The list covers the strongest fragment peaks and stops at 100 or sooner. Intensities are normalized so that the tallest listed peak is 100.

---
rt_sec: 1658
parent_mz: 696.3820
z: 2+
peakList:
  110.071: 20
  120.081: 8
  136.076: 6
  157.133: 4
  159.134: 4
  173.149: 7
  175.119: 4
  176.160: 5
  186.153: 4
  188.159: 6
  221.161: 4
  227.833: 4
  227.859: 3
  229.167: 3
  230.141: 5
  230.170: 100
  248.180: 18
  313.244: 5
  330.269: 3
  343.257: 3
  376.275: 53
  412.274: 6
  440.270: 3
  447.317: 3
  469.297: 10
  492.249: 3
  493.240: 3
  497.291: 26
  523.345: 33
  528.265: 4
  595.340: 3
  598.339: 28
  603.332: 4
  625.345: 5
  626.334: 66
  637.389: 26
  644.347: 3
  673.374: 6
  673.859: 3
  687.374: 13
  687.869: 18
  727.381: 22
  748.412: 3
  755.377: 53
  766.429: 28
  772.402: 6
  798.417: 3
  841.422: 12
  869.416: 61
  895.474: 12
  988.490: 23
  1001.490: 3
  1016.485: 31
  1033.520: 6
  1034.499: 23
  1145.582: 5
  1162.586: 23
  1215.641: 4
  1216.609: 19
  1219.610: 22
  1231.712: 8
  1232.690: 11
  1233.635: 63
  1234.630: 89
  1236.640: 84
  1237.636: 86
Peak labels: 120.081 = immonium F; 230.170 = intact tag; 376.275 = y1; 412.274 = a2; 440.270 = b2; 469.297 = a3; 497.291 = b3; 523.345 = y2; 598.339 = a4; 626.334 = b4; 637.389 = y3; 687.374 = parent-H2O(2+); 687.869 = parent-NH3(2+); 727.381 = a5; 748.412 = y4-H2O; 755.377 = b5; 766.429 = y4; 841.422 = a6; 869.416 = b6; 895.474 = y5; 988.490 = a7; 1016.485 = b7
Call: [TMT6plex]-D[Dehydrated]LGEENFK[TMT6plex]
Match probability: 0.85
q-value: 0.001
From protein: Albumin (ALB, P02768)
Position in protein: 37-44
Protein's organism: Homo sapiens
Precursor neutral mass: 1390.749 Da
Stretches of unproven order: D1-L2

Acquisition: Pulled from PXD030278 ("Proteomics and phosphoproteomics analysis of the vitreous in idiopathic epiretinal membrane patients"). The biological material was derived from Homo sapiens. Vitreous lysed with protease and phosphatase inhibitors, acetone-precipitated, trypsin-digested, TMT-labelled, high-pH RP fractionated into 9 fractions, IMAC phosphopeptide enrichment; nanoLC-MS/MS on Orbitrap Exploris 480 with FAIMS, DDA HCD. Digestion was done with trypsin. Acquisition details: instrument Orbitrap Exploris 480, fragmentation HCD.